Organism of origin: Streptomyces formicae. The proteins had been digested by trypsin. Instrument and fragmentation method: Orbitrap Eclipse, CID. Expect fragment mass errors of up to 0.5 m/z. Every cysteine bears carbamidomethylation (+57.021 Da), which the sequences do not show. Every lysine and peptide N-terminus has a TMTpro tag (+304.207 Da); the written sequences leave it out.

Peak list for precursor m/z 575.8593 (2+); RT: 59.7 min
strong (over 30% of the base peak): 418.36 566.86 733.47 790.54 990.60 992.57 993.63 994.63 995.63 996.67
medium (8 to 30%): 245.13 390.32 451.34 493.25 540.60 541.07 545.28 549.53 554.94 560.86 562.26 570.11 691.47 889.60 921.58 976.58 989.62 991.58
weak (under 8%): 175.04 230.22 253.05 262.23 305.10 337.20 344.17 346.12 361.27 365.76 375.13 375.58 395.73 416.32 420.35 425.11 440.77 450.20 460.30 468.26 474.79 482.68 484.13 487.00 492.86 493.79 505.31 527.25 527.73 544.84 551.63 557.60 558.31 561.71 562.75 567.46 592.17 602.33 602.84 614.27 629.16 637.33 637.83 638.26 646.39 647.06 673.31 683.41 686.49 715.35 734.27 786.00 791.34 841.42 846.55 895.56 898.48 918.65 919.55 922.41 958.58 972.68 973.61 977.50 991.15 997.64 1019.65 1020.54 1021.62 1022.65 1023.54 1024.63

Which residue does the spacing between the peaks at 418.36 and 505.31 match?
The spacing comes out at 86.95. That corresponds to serine (S), residue mass 87.03.

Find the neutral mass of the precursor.
1149.704 Da [(m/z − 1.00728) × 2].

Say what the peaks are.
m/z 262.23: y2 +SR
m/z 361.27: y3 +V
m/z 460.30: y4 +V
m/z 646.39: y6 +SV
m/z 733.47: y7 +S
m/z 418.36: b1 +I
m/z 505.31: b2 +S
m/z 691.47: b4 +SV
m/z 790.54: b5 +V
m/z 889.60: b6 +V
m/z 976.58: b7 +S
m/z 245.13: y2-NH3
m/z 958.58: b7-H2O
m/z 390.32: a1
m/z 566.86: p-H2O++
m/z 791.34: b5 M+1
m/z 977.50: b7 M+1

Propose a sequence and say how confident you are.
ISSVVVSR - 99%

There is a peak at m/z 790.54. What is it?
The identity of the m/z 790.54 peak is b5: the first 5 residues (ISSVV), charge 1+.